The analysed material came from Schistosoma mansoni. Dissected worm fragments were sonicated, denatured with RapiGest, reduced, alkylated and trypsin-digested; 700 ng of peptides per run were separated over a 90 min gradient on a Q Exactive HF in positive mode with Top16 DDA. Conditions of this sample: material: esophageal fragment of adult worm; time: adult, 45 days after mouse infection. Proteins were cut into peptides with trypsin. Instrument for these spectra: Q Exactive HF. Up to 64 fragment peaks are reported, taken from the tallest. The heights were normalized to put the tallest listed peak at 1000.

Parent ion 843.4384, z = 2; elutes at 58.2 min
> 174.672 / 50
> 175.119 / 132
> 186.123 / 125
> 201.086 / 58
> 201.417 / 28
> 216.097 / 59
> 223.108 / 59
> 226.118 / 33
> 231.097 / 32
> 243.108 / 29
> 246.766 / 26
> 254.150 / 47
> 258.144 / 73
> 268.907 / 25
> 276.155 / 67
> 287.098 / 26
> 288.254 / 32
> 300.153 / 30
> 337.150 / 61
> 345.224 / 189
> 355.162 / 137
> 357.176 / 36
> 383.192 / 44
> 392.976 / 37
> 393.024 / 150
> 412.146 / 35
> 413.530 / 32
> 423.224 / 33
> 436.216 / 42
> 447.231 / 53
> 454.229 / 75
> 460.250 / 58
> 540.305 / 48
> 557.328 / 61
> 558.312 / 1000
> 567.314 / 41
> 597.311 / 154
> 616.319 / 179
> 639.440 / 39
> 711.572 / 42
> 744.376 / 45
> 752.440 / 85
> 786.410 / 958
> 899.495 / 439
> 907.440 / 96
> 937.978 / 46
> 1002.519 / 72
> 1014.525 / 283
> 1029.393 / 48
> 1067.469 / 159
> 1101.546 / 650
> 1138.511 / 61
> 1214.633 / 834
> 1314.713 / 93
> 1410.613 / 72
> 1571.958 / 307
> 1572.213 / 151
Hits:
1) EAATVLSDIPLESGQR (confidence 0.99)
Elemental formula: C71H120N20O27
Mass error: -0.6 ppm
Intensity explained: 46%
Backbone bonds with an ion: 8 of 15
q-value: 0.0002
Labelled peaks: y(1) 175.119 | b(2) 201.086 | b(4)-H2O 355.162 | y(4) 447.231 | b(5)-H2O 454.229 | b(6)-H2O 567.314 | y(7) 786.410 | y(8) 899.495 | y(9) 1014.525 | y(10) 1101.546 | y(11) 1214.633
Likely co-fragmented peptide: NTNDGLNQFDGTNAC[+57.0215]YFHDLGR, 3+, precursor 843.70. Ions: b(2) 216.097 | y(3) 345.224 | y(4) 460.250 | y(5) 597.311 | y(6) 744.376 | y(7) 907.440 | y(8) 1067.469 | y(9) 1138.511 | y(12) 1410.613